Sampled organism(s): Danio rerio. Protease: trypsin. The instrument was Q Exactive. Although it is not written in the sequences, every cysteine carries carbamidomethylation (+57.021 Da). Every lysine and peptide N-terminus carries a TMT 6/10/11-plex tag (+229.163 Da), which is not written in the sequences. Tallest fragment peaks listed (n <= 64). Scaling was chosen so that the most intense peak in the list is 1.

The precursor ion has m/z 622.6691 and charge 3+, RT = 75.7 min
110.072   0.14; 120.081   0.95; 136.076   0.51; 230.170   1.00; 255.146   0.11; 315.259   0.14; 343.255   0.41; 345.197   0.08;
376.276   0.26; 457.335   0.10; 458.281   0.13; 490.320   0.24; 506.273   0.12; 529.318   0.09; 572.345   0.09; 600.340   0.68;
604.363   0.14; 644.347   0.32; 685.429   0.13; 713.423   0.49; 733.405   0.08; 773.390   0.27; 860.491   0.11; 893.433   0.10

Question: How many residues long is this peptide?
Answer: Residues: 11.

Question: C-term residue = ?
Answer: K, lysine.

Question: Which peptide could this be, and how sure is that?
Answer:
  LPCIFICENNK: 99%

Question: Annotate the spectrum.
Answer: F immonium (120.081), intact tag (230.170), a1 (315.259), b1 (343.255), y1 (376.276), y2 (490.320), a3 (572.345), b3 (600.340), y3 (604.363), a4 (685.429), b4 (713.423), y4 (733.405), b5 (860.491), y5 (893.433)

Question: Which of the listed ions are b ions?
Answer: b1, b3, b4 and b5.

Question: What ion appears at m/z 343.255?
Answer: m/z 343.255 is identified as b1, representing the first residue (L), charge 1+.

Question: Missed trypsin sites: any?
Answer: Missed cleavages: none.